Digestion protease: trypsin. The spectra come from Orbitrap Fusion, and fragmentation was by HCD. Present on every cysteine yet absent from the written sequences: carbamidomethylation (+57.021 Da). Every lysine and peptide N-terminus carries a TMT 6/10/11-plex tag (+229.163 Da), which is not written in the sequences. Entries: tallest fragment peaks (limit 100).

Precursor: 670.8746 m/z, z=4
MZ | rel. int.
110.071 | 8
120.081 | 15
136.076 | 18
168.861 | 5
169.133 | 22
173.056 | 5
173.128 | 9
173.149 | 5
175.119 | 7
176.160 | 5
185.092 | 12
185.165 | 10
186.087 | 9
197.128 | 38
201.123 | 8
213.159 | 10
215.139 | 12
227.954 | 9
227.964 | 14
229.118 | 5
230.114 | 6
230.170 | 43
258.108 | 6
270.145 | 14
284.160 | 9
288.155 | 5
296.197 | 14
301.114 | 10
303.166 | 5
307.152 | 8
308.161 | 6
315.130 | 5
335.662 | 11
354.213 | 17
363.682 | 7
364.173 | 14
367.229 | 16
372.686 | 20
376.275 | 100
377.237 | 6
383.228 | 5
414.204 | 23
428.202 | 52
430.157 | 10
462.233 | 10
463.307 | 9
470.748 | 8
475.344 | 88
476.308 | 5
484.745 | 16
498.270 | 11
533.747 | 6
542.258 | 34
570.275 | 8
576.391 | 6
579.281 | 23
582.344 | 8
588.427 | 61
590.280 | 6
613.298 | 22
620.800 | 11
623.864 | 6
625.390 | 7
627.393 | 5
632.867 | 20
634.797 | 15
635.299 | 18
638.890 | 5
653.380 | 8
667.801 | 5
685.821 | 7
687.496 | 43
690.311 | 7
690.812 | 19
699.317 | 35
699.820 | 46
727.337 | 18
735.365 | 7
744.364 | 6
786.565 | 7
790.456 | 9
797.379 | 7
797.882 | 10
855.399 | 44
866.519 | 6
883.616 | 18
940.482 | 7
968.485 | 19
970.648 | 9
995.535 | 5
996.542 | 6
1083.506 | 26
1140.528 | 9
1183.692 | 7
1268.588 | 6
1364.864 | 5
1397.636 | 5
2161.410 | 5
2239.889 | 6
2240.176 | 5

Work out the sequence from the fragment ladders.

The precursor's neutral mass is 2679.469 Da, given m/z 670.8746 and charge 4+.

y ions, from the C-terminus, starting at water plus a proton (19.018):
y1 376.275: +357.257 = K(+229.16)
y2 475.344: +99.069 = V
y3 588.427: +113.083 = L/I
y4 687.496: +99.069 = V
y5 786.565: +99.069 = V
y6 883.616: +97.051 = P
y7 970.648: +87.032 = S
Difference between MH+ and the last y ion: 1709.83 = a gap, left open

b series, N-terminal residue first, counted from a proton (1.007):
b1 367.229: +366.222 = H with the terminal +229.16
b2 498.270: +131.041 = M
b3 613.298: +115.028 = D
b(n) 727.337: +114.039 = tentatively N, or G + G
b(n) 855.399: +128.062 = Q
b(n) 968.485: +113.086 = L/I
b(n) 1083.506: +115.021 = D
b(n) 1140.528: +57.022 = G
b(n) 1268.588: +128.060 = Q
b(n) 1397.636: +129.048 = E

b 1397.636 plus y 970.648 differs from the neutral mass plus two protons by 313.20 = a gap, left open

Result: HMD<114.039>QLDGQE<313.20>SPVVLVK, incomplete where a mass is shown. L = Leu or Ile.

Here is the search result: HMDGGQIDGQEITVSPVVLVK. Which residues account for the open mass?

114.039 = GG (calculated 114.043)
313.20 = ITV (calculated 313.200)
Calculated mass 2679.467 Da; observed 2679.469 Da.

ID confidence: 99%
Fragment ions:
y1	376.275
y2	475.344
y3	588.427
b6^2	428.202
b11^2+i	699.820
b6	855.399
y4	687.496
whole tag	230.170
internal-PV	197.128
b11^2	699.317
b8^2	542.258
b8	1083.506
internal-PV-28	169.133
b3	613.298
b7	968.485
b11-17^2	690.812
y6	883.616
b5	727.337
b10^2+i	635.299
b7^2	484.745
b1	367.229
b10^2	634.797
b5^2	364.173
internal-PVV	296.197
internal-TVS-18	270.145
internal-SP	185.092
internal-IT	215.139
b4^2	335.662
b2	498.270
internal-DGQE	430.157
b13-18^2+i	797.882
internal-VL	213.159
internal-VL-28	185.165
internal-DGQ	301.114
internal-VSP	284.160
internal-GQ	186.087
b9	1140.528
y7	970.648
internal-TV-28	173.128
b3^2	307.152
imm(H)	110.071
internal-TV	201.123
b11-18^2	690.311
b13-18^2	797.379
y5	786.565
a7	940.482
b8-17^2	533.747
b10	1268.588
internal-QE	258.108
internal-QE-28	230.114
internal-ID	229.118
internal-TVS	288.155
internal-GQE	315.130
internal-VSPV	383.228
b11	1397.636
internal-DG	173.056